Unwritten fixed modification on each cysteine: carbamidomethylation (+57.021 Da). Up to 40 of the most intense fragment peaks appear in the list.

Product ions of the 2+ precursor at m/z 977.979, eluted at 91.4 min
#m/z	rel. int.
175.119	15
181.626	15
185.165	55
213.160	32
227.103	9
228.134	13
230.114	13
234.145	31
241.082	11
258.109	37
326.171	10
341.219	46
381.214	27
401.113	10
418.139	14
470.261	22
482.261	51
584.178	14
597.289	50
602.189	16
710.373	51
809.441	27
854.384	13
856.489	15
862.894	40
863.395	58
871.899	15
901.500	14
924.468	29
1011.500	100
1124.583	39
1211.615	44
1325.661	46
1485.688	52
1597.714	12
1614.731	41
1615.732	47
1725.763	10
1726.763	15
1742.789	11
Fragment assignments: 185.17 is a2, 213.16 is b2, 228.13 is internal VQ, 230.11 is internal QE-CO, 234.15 is y2, 258.11 is internal QE, 341.22 is b3, 381.21 is y3, 418.14 is internal QEC, 470.26 is b4, 482.26 is y4, 597.29 is y5, 710.37 is y6, 809.44 is y7, 862.89 is y15-H2O²⁺, 863.40 is y15-H2O²⁺ iso1, 871.90 is y15²⁺, 924.47 is y8, 1011.50 is y9, 1124.58 is y10, 1211.62 is y11, 1325.66 is y12, 1485.69 is y13, 1597.71 is y14-NH3, 1614.73 is y14, 1615.73 is y14 iso1, 1725.76 is y15-NH3, 1726.76 is y15-NH3 iso1, 1742.79 is y15
Proposed sequence: LVQECNSLSDVLDTFSK (99%)
PTMs: only the fixed ones
Elemental formula: C83H135N21O31S
Share of listed intensity explained: 88%
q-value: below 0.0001
Species: Cricetulus griseus
Observed mass: 1953.943 Da

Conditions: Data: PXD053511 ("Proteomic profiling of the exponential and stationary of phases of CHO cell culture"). Sample species: Cricetulus griseus. Enzyme used for proteolysis: trypsin. Spectra from Orbitrap Eclipse, fragmentation method HCD.